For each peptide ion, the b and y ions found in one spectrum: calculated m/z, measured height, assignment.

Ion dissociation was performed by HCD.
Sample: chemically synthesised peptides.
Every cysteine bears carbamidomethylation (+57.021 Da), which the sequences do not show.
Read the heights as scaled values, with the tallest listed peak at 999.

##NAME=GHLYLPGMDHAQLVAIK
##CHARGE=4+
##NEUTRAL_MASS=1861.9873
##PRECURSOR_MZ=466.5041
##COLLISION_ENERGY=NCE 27
#ProductMz  norm. int.  assignment
147.113  232  y1
195.088  187  b2
260.197  107  y2
308.172  570  b3
331.234  125  y3
427.232  818  y12^3+
430.302  52  y4
440.274  74  y8^2+
471.235  727  b4
497.788  69  y9^2+
543.386  54  y5
563.308  107  y10^2+
584.319  414  b5
591.819  604  y11^2+
640.345  999  y12^2+
660.811  27  b12^2+
742.482  55  y7
879.541  73  y8
994.568  34  y9
//

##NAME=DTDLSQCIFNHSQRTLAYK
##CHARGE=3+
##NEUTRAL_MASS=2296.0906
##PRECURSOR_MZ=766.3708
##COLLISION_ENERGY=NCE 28
#ProductMz  norm. int.  assignment
147.113  62  y1
217.082  146  b2
310.176  56  y2
332.109  499  b3
381.213  58  y3
445.193  75  b4
483.772  15  y8^2+
494.297  18  y4
532.225  40  b5
552.301  31  y9^2+
609.323  54  y10^2+
682.857  112  y11^2+
739.399  90  y12^2+
751.446  11  y6
819.414  318  y13^2+
879.505  11  y7
883.444  271  y14^2+
926.960  999  y15^2+
958.950  21  b16^2+
966.537  50  y8
983.502  236  y16^2+
994.468  34  b17^2+
1041.015  384  y17^2+
1076.000  19  b18^2+
1103.596  30  y9
1217.639  38  y10
1364.707  26  y11
//

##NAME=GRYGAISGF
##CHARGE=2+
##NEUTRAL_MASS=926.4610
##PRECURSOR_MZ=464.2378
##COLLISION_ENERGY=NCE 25
#ProductMz  norm. int.  assignment
166.086  992  y1
214.130  24  b2
223.108  759  y2
253.130  5  b5^2+
309.672  16  b6^2+
310.140  360  y3
353.188  35  b7^2+
377.193  6  b3
381.698  48  b8^2+
423.224  24  y4
434.215  17  b4
505.252  190  b5
618.336  999  b6
705.368  809  b7
714.346  11  y7
762.389  834  b8
//

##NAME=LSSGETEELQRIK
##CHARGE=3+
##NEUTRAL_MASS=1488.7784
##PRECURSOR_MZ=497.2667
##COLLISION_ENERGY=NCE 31
#ProductMz  norm. int.  assignment
147.113  52  y1
201.123  140  b2
260.197  15  y2
416.298  45  y3
458.267  23  y7^2+
508.790  83  y8^2+
544.357  65  y4
573.312  58  y9^2+
601.822  202  y10^2+
645.338  768  y11^2+
657.441  70  y5
672.344  15  b12^2+
688.854  999  y12^2+
786.483  72  y6
915.526  59  y7
1016.573  65  y8
//

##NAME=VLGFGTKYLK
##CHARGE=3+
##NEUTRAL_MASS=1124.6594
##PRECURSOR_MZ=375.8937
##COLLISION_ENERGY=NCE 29
#ProductMz  norm. int.  assignment
147.113  772  y1
213.160  132  b2
260.197  292  y2
355.216  174  y6^2+
423.260  306  y3
428.750  533  y7^2+
457.261  561  y8^2+
513.803  142  y9^2+
551.355  95  y4
652.403  184  y5
709.424  999  y6
856.493  185  y7
913.514  339  y8
//

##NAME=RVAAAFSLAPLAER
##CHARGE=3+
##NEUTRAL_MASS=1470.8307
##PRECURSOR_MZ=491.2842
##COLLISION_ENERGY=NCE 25
#ProductMz  norm. int.  assignment
175.119  19  y1
235.148  2  b5^2+
244.645  3  y4^2+
293.171  384  y5^2+
304.162  7  y2
308.682  13  b6^2+
327.214  1  b3
328.690  72  y6^2+
352.198  94  b7^2+
375.199  55  y3
385.232  1  y7^2+
398.251  12  b4
408.740  39  b8^2+
428.748  2  y8^2+
444.259  28  b9^2+
469.288  96  b5
488.283  54  y4
492.785  3  b10^2+
502.282  1  y9^2+
585.336  999  y5
616.357  116  b6
656.373  228  y6
658.372  5  y13^2+
703.389  288  b7
769.457  46  y7
816.473  144  b8
856.489  30  y8
887.510  109  b9
1003.557  1  y9
//

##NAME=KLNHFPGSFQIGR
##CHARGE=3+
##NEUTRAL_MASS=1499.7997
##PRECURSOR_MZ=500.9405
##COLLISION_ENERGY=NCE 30
#ProductMz  norm. int.  assignment
175.119  152  y1
232.140  159  y2
242.186  17  b2
247.148  68  b4^2+
310.679  52  y5^2+
320.682  99  b5^2+
345.224  343  y3
369.208  59  b6^2+
397.719  87  b7^2+
431.233  999  y8^2+
441.235  139  b8^2+
473.283  422  y4
493.288  577  b4
504.767  109  y9^2+
514.769  51  b9^2+
573.296  43  y10^2+
620.352  187  y5
630.318  69  y11^2+
640.357  392  b5
686.860  87  y12^2+
707.383  242  y6
764.405  408  y7
794.431  27  b7
861.458  689  y8
881.463  65  b8
1008.526  29  y9
1028.531  36  b9
//

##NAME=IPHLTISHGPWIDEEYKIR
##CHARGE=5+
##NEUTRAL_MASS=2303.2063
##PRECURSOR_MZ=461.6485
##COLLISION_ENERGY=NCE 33
#ProductMz  norm. int.  assignment
175.119  999  y1
211.144  267  b2
288.203  545  y2
290.184  386  y4^2+
348.203  323  b3
416.298  699  y3
419.227  300  y6^2+
450.235  80  y10^3+
476.740  225  y7^2+
514.928  134  y12^3+
533.282  91  y8^2+
562.335  121  b5
579.361  832  y4
615.316  119  y15^3+
626.322  125  y9^2+
674.848  234  y10^2+
703.359  385  y11^2+
708.404  543  y5
837.446  385  y6
952.473  880  y7
1065.555  407  b18^2+
1065.557  407  y8
//

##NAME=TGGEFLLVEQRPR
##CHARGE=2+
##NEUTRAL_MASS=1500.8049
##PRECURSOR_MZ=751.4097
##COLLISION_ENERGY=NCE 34
#ProductMz  norm. int.  assignment
159.076  295  b2
175.119  286  y1
216.098  539  b3
272.172  999  y2
345.140  941  b4
392.725  93  y6^2+
428.273  112  y3
449.267  249  y7^2+
492.209  554  b5
505.809  282  y8^2+
556.331  853  y4
579.343  884  y9^2+
605.293  417  b6
643.864  125  y10^2+
672.375  275  y11^2+
685.374  370  y5
700.886  277  y12^2+
718.377  182  b7
784.442  443  y6
817.445  64  b8
897.526  412  y7
946.488  46  b9
1010.611  199  y8
1157.679  99  y9
1230.648  125  b11
1327.700  42  b12
1343.743  12  y11
1400.765  8  y12
//

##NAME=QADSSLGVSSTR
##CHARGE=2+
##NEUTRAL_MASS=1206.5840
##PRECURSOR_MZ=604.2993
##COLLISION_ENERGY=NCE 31
#ProductMz  norm. int.  assignment
175.119  87  y1
200.103  145  b2
315.130  81  b3
363.199  78  y3
402.162  51  b4
450.231  490  y4
549.299  120  y5
606.321  999  y6
719.405  336  y7
806.437  254  y8
893.469  256  y9
1008.496  406  y10
1079.533  101  y11
//

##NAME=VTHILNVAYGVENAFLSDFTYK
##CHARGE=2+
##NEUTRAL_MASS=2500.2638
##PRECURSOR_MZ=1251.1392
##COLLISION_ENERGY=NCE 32
#ProductMz  norm. int.  assignment
147.113  55  y1
310.176  124  y2
338.182  999  b3
411.224  106  y3
451.266  574  b4
558.292  203  y4
564.350  236  b5
673.319  93  y5
678.393  350  b6
741.391  47  b14^2+
760.351  233  y6
777.462  384  b7
848.499  236  b8
873.435  159  y7
1011.562  132  b9
1020.504  97  y8
1068.584  34  b10
1091.541  81  y9
1205.584  82  y10
1296.695  42  b12
1334.626  137  y11
1410.738  29  b13
1481.775  37  b14
1490.716  184  y13
1653.780  121  y14
1724.817  197  y15
1823.885  49  y16
1937.928  65  y17
//